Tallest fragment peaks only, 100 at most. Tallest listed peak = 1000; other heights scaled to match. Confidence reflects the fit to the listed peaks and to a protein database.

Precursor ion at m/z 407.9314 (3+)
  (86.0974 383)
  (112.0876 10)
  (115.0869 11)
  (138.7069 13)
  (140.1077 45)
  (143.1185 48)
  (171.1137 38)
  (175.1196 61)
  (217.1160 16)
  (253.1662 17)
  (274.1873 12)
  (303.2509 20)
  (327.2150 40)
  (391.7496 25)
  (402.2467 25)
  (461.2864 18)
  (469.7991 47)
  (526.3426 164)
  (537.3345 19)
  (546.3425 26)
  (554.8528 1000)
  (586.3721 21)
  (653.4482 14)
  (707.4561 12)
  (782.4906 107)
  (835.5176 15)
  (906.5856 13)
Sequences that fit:
- LGLRPVK(prop)QVR (0.90)
Mods: propionylation on K7 | Molecular formula: C55H100N18O13 | Mass error: +0.5 ppm | Backbone bonds with an ion: 8 of 9 | Source protein: Large ribosomal subunit protein mL53 (MRPL53, Q96EL3) | Location: 8-17 | Organism: Homo sapiens | Observed mass: 1220.772 Da | Residues the ladder does not order: P5-V6
Ions assigned: 175.1196 = y1, 274.1873 = y2, 402.2467 = y3, 586.3721 = y4, 782.4906 = y6, 391.7496 = y6^2+, 469.7991 = y7^2+, 526.3426 = y8^2+, 554.8528 = y9^2+, 171.1137 = b2, 461.2864 = y7-17^2+, 546.3425 = y9-17^2+, 143.1185 = a2, 327.2150 = int(GLR), 86.0974 = immonium L/I, 112.0876 = immonium R-17

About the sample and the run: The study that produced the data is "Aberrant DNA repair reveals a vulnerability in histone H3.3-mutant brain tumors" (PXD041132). The sample was obtained from Homo sapiens. Recorded for this sample: strain: U2OS; material: cells (histone gel bands from total extract). Digestion: trypsin. How were the spectra acquired? On Q Exactive HF, using HCD.